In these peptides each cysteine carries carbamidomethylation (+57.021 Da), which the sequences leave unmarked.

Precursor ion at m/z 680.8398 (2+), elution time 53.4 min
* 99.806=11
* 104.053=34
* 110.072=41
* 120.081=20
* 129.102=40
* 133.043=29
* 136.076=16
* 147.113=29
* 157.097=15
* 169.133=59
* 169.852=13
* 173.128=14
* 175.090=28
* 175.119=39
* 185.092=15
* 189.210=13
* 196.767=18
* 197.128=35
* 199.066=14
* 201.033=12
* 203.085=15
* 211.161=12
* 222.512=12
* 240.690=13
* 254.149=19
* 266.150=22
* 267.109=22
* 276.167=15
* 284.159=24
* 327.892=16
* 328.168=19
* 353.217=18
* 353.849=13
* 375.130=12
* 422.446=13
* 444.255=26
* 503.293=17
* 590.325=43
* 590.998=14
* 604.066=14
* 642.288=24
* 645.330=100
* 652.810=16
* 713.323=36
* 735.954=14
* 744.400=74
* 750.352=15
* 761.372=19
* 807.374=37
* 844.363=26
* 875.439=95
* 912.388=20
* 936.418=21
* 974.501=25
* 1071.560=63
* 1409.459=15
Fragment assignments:
104.053: imm. M
175.090: a2
175.119: y1
203.085: b2
266.150: internal SPV-H2O
276.167: y2
284.159: internal SPV
328.168: internal PVM
444.255: y4
645.330: y6
744.400: y7
875.439: y8
974.501: y9
1071.560: y10
Best hit: MASPVMVSNPATR [very strong]
PTMs: none
Formula: C56H97N17O18S2
Mass error: +0.8 ppm
Intensity explained: 40%
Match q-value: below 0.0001
Protein's organism: Dicentrarchus labrax
Precursor neutral mass: 1359.665 Da
Looks chimeric with: HEFEVAMTCEGCSGAVTR (3+), giving b2 267.109, y5 503.293, y6 590.325, b5 642.288, b6 713.323, y7 750.352, y8 807.374, b7 844.363, y9 936.418

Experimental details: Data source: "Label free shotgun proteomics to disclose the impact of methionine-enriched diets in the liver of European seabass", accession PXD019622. The sample comes from Dicentrarchus labrax. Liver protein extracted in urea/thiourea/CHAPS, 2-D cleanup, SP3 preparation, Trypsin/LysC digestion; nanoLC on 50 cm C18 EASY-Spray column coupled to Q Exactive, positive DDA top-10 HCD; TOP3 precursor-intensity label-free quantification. Conditions of this sample: material: liver; time: 85 days of feeding. Digestion of the proteins employed trypsin. What were the spectra measured on? Q Exactive.